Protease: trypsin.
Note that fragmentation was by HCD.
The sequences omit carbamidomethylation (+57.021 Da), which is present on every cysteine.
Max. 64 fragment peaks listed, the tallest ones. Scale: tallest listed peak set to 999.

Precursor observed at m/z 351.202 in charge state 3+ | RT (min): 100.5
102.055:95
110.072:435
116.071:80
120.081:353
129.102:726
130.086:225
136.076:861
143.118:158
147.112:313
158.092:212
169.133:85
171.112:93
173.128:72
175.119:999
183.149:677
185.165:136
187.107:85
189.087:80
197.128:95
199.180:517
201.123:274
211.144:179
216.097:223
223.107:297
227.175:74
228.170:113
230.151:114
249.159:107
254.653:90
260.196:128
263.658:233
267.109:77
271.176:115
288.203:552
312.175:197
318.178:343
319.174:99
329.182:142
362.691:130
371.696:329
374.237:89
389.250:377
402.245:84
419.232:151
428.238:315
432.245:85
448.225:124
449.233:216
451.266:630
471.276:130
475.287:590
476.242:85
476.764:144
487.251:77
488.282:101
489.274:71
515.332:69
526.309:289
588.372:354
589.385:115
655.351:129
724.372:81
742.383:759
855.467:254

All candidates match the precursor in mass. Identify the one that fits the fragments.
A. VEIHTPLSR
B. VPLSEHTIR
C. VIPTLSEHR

Answer: B

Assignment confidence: 0.99
Peak labels:
175.119 → y1
288.203 → y2
389.250 → y3
526.309 → y4
263.658 → y4²⁺
655.351 → y5
742.383 → y6
371.696 → y6²⁺
855.467 → y7
428.238 → y7²⁺
476.764 → y8²⁺
318.178 → y8³⁺
197.128 → b2
158.092 → y1-NH3
271.176 → y2-NH3
254.653 → y4-H2O²⁺
319.174 → y5-H2O²⁺
724.372 → y6-H2O
362.691 → y6-H2O²⁺
419.232 → y7-H2O²⁺
169.133 → a2
102.055 → imm(E)
110.072 → imm(H)